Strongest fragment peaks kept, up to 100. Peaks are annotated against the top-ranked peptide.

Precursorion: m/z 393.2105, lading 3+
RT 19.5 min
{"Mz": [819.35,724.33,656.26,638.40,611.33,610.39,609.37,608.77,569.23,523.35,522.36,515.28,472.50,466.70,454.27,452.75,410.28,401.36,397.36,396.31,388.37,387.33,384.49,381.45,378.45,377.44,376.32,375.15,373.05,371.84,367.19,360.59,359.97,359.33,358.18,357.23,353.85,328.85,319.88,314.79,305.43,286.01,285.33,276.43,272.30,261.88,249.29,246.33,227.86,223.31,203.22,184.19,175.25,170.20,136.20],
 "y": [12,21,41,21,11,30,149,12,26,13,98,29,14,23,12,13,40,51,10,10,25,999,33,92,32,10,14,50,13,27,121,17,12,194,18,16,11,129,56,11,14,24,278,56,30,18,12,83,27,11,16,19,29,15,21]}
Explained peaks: immonium Y at 136.20; y1 at 175.25; b2 2+ at 227.86; y2 at 246.33; b3 2+ at 285.33; b4-H2O 2+ at 319.88; b4 2+ at 328.85; y3 at 359.33; b1 at 367.19; parent-H2O 3+ at 387.33; b5-H2O 2+ at 401.36; b5 2+ at 410.28; b6 2+ at 466.70; y4 at 522.36; y4 isotope at 523.35; b3 at 569.23; y5 at 609.37; y5 isotope at 610.39; b4-H2O at 638.40; b4 at 656.26; y6 at 724.33
Best match: (+229.16)-HSDSYLAR
Chance of being right: 99%
Modified residues: a TMT 6/10/11-plex tag on the N-terminus; Calculated monoisotopic mass: 1176.6090 Da; Precursor error: +0.5 ppm; Intensity explained: 77%; Organism: Mus musculus; Neutral mass: 1176.610 Da

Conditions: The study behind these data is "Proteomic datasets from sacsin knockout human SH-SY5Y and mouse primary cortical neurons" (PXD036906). The material is from Mus musculus. Digested with trypsin. How were the ions fragmented? By CID. MS2 resolution: low (0.5 m/z tolerance).